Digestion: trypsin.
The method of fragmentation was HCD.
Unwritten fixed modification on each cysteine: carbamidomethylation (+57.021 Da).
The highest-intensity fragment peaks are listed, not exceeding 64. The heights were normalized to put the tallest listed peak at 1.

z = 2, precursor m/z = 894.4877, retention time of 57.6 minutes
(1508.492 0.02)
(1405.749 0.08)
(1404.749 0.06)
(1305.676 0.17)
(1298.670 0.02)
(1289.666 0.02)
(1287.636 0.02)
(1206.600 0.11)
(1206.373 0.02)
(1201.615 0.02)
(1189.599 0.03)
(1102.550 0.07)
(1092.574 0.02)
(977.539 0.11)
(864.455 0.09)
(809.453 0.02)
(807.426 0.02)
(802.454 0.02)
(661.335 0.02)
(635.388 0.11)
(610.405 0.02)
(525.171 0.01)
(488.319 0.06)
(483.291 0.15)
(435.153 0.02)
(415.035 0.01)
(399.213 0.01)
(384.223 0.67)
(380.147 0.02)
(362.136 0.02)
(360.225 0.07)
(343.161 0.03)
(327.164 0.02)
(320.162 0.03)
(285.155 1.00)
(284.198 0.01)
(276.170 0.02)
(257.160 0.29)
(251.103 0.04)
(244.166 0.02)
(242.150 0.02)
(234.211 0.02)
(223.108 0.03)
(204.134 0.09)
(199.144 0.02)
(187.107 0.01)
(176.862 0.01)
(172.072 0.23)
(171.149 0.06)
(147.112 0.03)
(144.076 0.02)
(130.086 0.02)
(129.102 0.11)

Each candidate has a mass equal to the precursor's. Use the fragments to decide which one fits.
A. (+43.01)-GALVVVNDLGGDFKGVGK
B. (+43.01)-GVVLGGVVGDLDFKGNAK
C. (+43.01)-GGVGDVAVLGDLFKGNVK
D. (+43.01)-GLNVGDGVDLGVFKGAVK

(+43.01)-GALVVVNDLGGDFKGVGK (A). How many b and y ions does each candidate match? 16 for A, 1 for B, 3 for C and 1 for D.

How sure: 99%
What each peak is: 129.102 y1-H2O; 130.086 y1-NH3; 144.076 a2; 147.112 y1; 171.149 int. VV-CO; 172.072 b2; 187.107 y2-NH3; 199.144 int. VV; 204.134 y2; 257.160 a3; 276.170 int. FK; 284.198 int. ALV; 285.155 b3; 343.161 int. NDL; 360.225 y4; 384.223 b4; 483.291 b5; 488.319 y5; 635.388 y6; 807.426 y8; 864.455 y9; 977.539 y10; 1092.574 y11; 1206.600 y12; 1305.676 y13; 1404.749 y14; 1405.749 y14 13C